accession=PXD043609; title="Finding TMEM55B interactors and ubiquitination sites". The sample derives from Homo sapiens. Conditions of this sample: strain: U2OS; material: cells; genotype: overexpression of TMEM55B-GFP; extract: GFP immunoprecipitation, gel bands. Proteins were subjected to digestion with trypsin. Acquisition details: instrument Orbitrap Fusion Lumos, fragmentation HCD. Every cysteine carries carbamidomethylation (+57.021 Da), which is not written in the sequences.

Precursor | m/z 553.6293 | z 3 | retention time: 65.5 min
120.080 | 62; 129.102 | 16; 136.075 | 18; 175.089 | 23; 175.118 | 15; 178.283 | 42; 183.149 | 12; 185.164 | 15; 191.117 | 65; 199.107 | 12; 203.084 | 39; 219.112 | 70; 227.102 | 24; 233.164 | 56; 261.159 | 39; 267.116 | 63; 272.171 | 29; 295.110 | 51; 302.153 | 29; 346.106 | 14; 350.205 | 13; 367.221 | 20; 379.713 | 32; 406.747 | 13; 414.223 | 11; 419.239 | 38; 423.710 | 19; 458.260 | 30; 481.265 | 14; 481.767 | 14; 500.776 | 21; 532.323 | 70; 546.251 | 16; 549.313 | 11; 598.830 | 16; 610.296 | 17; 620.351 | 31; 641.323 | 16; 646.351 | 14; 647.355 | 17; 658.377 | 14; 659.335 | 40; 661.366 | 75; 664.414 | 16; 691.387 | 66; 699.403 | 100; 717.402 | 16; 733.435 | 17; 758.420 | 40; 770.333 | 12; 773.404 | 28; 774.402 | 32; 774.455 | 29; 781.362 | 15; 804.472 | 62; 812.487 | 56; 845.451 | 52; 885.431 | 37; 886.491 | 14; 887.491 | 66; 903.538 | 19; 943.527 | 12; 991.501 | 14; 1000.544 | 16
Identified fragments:
y1: 175.118
y2: 272.171
y3: 419.239
y4: 532.323
y5: 661.366
y6: 774.455
y8: 1000.544
y8(2+): 500.776
b5: 546.251
b6: 659.335
b8: 885.431
b6-H2O: 641.323
internal KTDI: 458.260
immonium F: 120.080
Suggested sequence: NSKTDIPELELFPR, confident, 99%
Mass error: -0.9 ppm; Species: Homo sapiens; Precursor neutral mass: 1657.866 Da; Residues whose order the peaks leave open: N1-D5, P7-E8